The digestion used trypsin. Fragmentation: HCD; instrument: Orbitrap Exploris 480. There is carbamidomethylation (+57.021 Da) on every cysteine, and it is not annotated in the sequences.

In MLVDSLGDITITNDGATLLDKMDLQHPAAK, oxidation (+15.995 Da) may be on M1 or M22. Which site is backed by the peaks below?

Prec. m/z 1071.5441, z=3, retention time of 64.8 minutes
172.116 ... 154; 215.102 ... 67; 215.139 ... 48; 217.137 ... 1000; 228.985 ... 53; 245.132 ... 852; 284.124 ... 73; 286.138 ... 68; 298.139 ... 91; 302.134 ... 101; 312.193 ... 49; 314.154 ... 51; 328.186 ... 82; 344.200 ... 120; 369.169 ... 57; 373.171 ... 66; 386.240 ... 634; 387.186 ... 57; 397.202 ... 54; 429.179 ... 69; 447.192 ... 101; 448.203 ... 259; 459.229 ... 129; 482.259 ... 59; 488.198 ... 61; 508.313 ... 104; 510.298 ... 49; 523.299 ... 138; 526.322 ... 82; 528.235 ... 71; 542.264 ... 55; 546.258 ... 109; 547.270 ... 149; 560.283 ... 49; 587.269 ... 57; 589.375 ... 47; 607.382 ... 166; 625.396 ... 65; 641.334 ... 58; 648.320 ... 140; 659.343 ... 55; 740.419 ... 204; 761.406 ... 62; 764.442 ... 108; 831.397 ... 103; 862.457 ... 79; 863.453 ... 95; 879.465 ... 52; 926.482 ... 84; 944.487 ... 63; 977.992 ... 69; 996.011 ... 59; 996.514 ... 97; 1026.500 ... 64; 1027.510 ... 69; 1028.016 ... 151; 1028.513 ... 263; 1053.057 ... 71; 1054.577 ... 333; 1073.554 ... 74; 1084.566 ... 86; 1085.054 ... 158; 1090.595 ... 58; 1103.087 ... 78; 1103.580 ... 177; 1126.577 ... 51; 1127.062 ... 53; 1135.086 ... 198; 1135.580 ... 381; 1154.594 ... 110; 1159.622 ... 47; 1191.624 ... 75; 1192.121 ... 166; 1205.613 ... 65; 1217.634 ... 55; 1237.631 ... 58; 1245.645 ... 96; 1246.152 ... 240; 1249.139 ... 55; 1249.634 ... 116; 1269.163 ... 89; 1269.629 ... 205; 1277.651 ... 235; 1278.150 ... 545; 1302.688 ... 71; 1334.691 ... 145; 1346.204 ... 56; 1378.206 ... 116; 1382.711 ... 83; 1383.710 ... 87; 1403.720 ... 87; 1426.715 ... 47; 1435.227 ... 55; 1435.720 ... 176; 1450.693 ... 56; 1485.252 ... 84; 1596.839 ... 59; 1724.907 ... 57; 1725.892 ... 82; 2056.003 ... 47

The answer is M22, corresponding to MLVDSLGDITITNDGATLLDKM(+15.99)DLQHPAAK. The assignment to M22 agrees with b2 at 245.132, y21^2+ at 1135.086 and y24^2+ at 1277.651, while the assignment to M1 does not.

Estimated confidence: 99%
Ion assignments:
386.240: y4
523.299: y5
764.442: y7
879.465: y8
1026.500: y9
1154.594: y10
1269.629: y11
1382.711: y12
1596.839: y14
1724.907: y16
1028.016: y19^2+
1084.566: y20^2+
1135.086: y21^2+
1191.624: y22^2+
1249.139: y23^2+
1277.651: y24^2+
1435.227: y27^2+
245.132: b2
344.200: b3
459.229: b4
546.258: b5
659.343: b6
831.397: b8
944.487: b9
862.457: y8-NH3
1090.595: y10-CH4SO
996.011: y19-CH4SO^2+
1103.087: y21-CH4SO^2+
1126.577: y21-NH3^2+
1159.622: y22-CH4SO^2+
1245.645: y24-CH4SO^2+
1426.715: y27-NH3^2+
641.334: b6-H2O
926.482: b9-H2O
1027.510: b10-H2O
1085.054: b21-H2O^2+
217.137: a2
215.102: internal VD
215.139: internal IT
284.124: internal VDS-H2O
286.138: internal LGD
302.134: internal VDS
328.186: internal LVD
373.171: internal DSLG
387.186: internal GDIT
996.514: y19-CH4SO^2+ iso1
1028.513: y19^2+ iso1
1103.580: y21-CH4SO^2+ iso1
1135.580: y21^2+ iso1
1192.121: y22^2+ iso1
1246.152: y24-CH4SO^2+ iso1
1249.634: y23^2+ iso1
1278.150: y24^2+ iso1
1383.710: y12 iso1
1435.720: y27^2+ iso1